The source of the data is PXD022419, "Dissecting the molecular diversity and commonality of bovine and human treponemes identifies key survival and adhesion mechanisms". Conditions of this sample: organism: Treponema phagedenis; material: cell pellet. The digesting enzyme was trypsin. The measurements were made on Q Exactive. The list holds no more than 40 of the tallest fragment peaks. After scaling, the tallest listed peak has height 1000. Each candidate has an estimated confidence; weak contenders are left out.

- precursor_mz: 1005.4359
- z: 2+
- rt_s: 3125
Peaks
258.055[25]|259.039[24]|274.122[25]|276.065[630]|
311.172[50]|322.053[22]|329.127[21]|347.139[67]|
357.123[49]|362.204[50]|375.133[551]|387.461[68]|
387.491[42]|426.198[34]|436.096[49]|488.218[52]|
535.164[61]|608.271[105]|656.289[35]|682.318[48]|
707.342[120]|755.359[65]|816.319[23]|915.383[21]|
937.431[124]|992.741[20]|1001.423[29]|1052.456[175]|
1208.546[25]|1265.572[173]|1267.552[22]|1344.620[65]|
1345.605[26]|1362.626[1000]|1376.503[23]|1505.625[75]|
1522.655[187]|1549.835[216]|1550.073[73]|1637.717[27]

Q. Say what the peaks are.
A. 362.204: y3 +SQK, 608.271: y5 +MD, 707.342: y6 +V, 937.431: y8 +TE, 1052.456: y9 +D, 1208.546: y11 +GV, 1265.572: y12 +G, 1362.626: y13 +P, 1522.655: y14 +C(+57.02), 276.065: b2 +C(+57.02)N(+0.98), 375.133: b3 +V, 488.218: b4 +I, 1344.620: y13-H2O, 1345.605: y13-NH3, 1505.625: y14-NH3, 258.055: b2-H2O, 259.039: b2-NH3, 357.123: b3-H2O, 347.139: a3, 274.122: int IC(+57.02), 311.172: int PGGV, 426.198: int PGGVD

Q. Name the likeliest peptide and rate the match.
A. C(+57.02)N(+0.98)VIC(+57.02)PGGVDTEVMDSQK
Posterior probability: 99%
Also possible: none found

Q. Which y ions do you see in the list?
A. y3, y5, y6, y8, y9, y11, y12, y13 and y14.

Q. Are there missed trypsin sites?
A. Count: 0.